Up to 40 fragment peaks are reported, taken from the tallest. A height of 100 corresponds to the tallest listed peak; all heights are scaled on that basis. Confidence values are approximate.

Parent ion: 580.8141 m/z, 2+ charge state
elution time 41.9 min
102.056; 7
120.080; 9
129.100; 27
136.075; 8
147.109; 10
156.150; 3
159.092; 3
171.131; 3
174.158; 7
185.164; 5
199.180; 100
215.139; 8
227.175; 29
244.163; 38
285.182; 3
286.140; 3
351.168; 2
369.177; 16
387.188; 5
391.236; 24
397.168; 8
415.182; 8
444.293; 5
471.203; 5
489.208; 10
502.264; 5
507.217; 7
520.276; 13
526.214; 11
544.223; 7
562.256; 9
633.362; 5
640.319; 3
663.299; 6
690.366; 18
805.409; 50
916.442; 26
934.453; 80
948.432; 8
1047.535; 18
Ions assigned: y(2) = 244.163, y(3) = 391.236, y(4) = 520.276, y(5) = 633.362, y(7) = 805.409, y(8) = 934.453, y(9) = 1047.535, b(2) = 227.175, y(4)-H2O = 502.264, y(8)-H2O = 916.442, a(2) = 199.180, internal-N[+0.9840]GI = 286.140, internal-LEN[+0.9840]G = 415.182, E immonium = 102.056, F immonium = 120.080
Leading candidate: LLEN[+0.9840]GIEFPK
P(correct): 0.98
Next best: n/a
Formula: C54H85N11O17
Bond coverage: 7 of 9
Measured neutral mass: 1159.614 Da
Residues whose order the peaks leave open: N4-G5, P9-K10

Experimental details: Proteolytic enzyme: trypsin.